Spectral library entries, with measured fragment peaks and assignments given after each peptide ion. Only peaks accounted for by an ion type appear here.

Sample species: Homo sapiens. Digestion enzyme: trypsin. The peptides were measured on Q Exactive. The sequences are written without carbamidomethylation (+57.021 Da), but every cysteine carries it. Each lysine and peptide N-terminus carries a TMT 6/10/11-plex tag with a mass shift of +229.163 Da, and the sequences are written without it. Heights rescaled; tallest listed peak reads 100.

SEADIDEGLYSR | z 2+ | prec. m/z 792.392
112.086	17	Imm-R-17
136.075	54	Imm-Y
158.092	26	y_1-17
175.119	96	y_1
187.071	19	int(AD)
230.170	100	tag ion
245.124	14	y_2-17
262.151	11	y_2
302.097	15	int(DEG)
317.201	20	b_1
408.187	20	y_3-17
418.250	11	a_2
446.244	27	b_2
517.284	13	b_3
595.318	40	y_5
632.306	71	b_4
724.360	66	y_6
727.380	16	b_5-18
860.417	55	b_6
952.475	21	y_8
1046.485	25	b_8
Certainty: confident

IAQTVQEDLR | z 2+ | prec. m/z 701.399
112.087	4	Imm-R-17
158.092	10	y_1-17
175.119	39	y_1
200.103	4	int(AQ)
201.123	6	int(TV)
230.170	76	tag ion
271.176	11	y_2-17
288.202	100	y_2
315.259	22	a_1
343.253	23	b_1
355.124	4	int(QED-18)
373.134	5	int(QED)
403.230	5	y_3
414.290	18	b_2
514.354	5	a_3
542.348	22	b_3
615.400	6	a_4
625.386	7	b_4-18
643.396	25	b_4
714.468	4	a_5
724.453	4	b_5-18
742.465	10	b_5
759.396	4	y_6
860.445	3	y_7
870.524	5	b_6
1059.540	15	y_9
1114.590	10	b_8
Certainty: confident